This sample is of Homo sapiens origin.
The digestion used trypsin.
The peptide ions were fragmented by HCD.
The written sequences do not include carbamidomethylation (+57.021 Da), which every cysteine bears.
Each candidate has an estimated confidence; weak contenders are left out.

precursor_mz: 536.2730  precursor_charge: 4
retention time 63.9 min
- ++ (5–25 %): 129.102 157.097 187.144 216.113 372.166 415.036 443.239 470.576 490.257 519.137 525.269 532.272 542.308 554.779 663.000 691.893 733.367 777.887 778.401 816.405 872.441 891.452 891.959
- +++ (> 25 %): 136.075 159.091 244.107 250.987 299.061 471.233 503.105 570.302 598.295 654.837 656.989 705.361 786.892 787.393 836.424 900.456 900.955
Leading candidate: VGWGAVYTLSEFTHRFGSK
Estimated confidence: confident
Lower-ranked matches: n/a
Modified residues: none
Calculated mass: 2141.0694 Da
Precursor error: -3.0 ppm
Backbone bonds with an ion: 9 of 18
Taxon: Homo sapiens
Residues whose order the peaks leave open: V1-G2, G4-A5, F12-K19
Ions assigned: 598.30 (y10++), 705.36 (y12++), 900.96 (y16++ iso1), 787.39 (y13++ iso1), 654.84 (y11++), 786.89 (y13++), 900.46 (y16++), 136.08 (imm(Y)), 244.11 (internal-GW), 159.09 (imm(W)), 471.23 (b5+), 836.42 (y14++), 570.30 (b6+), 891.96 (y16-H2O++ iso1), 157.10 (b2+), 777.89 (y13-H2O++), 216.11 (internal-GW-CO), 443.24 (a5+), 891.45 (y16-H2O++), 554.78 (y9++), 816.41 (b8-H2O+), 372.17 (internal-GWGA), 542.31 (a6+), 490.26 (y8++), 470.58 (y12+++), 733.37 (b7+), 129.10 (a2+)